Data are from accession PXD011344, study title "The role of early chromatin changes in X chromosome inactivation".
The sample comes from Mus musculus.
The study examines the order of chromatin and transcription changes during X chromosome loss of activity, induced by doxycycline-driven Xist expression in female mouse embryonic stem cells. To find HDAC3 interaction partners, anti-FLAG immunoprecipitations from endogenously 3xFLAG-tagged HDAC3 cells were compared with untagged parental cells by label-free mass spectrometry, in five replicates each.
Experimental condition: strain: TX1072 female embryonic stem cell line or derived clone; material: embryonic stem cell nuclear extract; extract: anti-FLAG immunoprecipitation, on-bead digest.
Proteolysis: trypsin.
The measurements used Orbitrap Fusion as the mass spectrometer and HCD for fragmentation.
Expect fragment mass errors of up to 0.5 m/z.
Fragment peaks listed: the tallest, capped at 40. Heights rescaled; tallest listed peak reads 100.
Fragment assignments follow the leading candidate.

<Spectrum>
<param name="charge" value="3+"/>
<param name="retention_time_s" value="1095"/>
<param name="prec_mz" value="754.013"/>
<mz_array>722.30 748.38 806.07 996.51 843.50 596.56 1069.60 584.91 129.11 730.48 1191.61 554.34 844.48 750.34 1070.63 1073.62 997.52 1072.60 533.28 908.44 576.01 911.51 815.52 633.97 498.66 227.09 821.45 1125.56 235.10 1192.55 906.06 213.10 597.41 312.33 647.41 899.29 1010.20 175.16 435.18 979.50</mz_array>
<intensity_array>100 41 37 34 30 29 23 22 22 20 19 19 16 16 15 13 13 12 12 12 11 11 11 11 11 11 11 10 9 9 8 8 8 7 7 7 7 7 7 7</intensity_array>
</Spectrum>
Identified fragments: 748.38 is precursor-18^3, 843.50 is b7, 596.56 is y12^2, 1069.60 is b9, 129.11 is a1, 730.48 is b6, 1191.61 is y12, 844.48 is b7 13C, 750.34 is y7, 1070.63 is b9 13C, 533.28 is y5, 908.44 is y9, 815.52 is a7, 821.45 is y8, 1192.55 is y12 13C, 647.41 is y6, 175.16 is y1, 979.50 is y10
Best candidate: RTEQSQLPEPDASACNPSSSR (confidence 0.99)
Calculated mass: 2259.0186 Da | Matched intensity: 45% | From protein: Junctional cadherin 5-associated protein (Jcad, Q5DTX6) | Location: 1087-1107 | Neutral mass: 2259.017 Da